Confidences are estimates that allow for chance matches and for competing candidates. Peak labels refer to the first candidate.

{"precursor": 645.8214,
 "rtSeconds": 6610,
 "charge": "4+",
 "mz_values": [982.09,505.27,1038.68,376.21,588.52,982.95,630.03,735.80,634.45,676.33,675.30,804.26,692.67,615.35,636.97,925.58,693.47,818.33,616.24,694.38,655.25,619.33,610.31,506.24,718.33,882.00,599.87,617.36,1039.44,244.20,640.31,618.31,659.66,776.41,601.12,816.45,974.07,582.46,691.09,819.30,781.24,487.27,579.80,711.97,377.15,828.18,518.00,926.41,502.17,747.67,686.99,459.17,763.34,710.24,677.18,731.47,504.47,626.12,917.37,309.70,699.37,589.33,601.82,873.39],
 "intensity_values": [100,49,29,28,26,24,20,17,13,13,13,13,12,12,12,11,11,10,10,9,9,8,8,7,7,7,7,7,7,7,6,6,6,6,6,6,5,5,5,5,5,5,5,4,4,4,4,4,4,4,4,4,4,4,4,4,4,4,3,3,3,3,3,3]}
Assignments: 376.21 y1 | 505.27 y2 | 731.47 y4 | 711.97 y9++ | 776.41 y10++ | 882.00 y12++ | 588.52 y12+++ | 804.26 y17+++ | 818.33 b7 | 579.80 b10++ | 925.58 b15++ | 982.09 b16++ | 655.25 b16+++ | 1038.68 b17++ | 692.67 b17+++ | 735.80 b18+++ | 487.27 y2-H2O | 377.15 y1 M+1 | 506.24 y2 M+1 | 819.30 b7 M+1
Match: VAM[Oxidation]SHFEPNEYIHYDLLEK[TMT6plex]
Confidence in the match: high, 95%
PTMs: oxidation on M3 and a TMT 6/10/11-plex tag on K19; Precursor error: -0.2 ppm; Explained intensity: 53%; Cleavages seen: 8 of 18; From protein: Aconitate hydratase, mitochondrial (ACO2, Q99798); Neutral mass: 2579.256 Da; Order not fixed by the main ion series: V1-A2, M3-E7, P8-N9, Y11-D15

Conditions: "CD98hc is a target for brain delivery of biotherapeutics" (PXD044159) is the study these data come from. The material is from Homo sapiens. Protease: trypsin. MS2 spectra: CID, acquired on Orbitrap Fusion. Low-resolution MS/MS; allow 0.5 m/z on fragment masses.